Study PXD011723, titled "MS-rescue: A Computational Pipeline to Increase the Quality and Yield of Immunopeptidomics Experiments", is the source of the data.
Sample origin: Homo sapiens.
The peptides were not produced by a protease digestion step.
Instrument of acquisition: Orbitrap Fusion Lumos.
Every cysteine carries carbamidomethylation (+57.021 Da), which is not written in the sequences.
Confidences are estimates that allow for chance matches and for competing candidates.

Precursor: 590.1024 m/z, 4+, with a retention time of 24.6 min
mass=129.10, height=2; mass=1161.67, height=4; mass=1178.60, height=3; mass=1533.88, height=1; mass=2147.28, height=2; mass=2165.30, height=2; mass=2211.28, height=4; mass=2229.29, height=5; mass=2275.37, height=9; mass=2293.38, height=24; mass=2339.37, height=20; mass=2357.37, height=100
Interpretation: PKFLRNM[Oxidation]RFAKKHNKKGLK
Certainty: 0.60
Precursor neutral mass: 2356.380 Da
Matched peaks:
- 129.10: y1-H2O
- 1533.88: b12
- 2147.28: b18-CH4SO
- 2211.28: b18